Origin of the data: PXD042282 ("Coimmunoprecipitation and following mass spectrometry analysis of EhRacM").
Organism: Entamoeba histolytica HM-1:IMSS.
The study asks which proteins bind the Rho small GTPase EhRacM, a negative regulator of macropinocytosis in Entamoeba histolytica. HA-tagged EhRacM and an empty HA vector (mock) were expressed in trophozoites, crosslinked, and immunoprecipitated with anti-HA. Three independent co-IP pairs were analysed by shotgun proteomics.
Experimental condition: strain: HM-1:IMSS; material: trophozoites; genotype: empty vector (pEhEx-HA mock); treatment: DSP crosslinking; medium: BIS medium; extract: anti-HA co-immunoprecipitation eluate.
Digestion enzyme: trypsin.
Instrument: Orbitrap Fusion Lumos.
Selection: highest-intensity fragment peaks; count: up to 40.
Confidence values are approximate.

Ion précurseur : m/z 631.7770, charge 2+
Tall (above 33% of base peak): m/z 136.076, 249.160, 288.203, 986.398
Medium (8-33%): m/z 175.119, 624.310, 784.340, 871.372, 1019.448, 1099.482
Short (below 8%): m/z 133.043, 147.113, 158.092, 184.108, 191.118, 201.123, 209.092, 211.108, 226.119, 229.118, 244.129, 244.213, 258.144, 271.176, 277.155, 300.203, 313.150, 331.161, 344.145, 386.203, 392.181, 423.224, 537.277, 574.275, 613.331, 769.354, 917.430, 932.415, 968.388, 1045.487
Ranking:
- YIDSC[+57.0215]SNFTR - firm
Modifications: carbamidomethylation on C5; Chemical formula: C53H79N15O19S; Mass error: -0.2 ppm; Matched intensity: 62%; Bond coverage: 7 of 9; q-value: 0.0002; Protein: RhoGAP domain containing protein (EHI_182930, C4LV70); Precursor neutral mass: 1261.539 Da; Stretches of unproven order: N7-T9
Peak assignments: y8 at 986.398 | Y immonium at 136.076 | a2 at 249.160 | y7 at 871.372 | y1 at 175.119 | y6 at 784.340 | y5 at 624.310 | y9 at 1099.482 | b2 at 277.155 | y8-H2O at 968.388 | ID internal at 229.118 | b3 at 392.181 | C(cam) immonium at 133.043 | y4 at 537.277 | y1-NH3 at 158.092 | ID-CO internal at 201.123
Another precursor seems to contribute: DKSYSC[+57.0215]VFEK [z=2] - y1 at 147.113 | b2 at 244.129 | b3 at 331.161 | y3 at 423.224 | y6 at 769.354 | y7 at 932.415 | y8 at 1019.448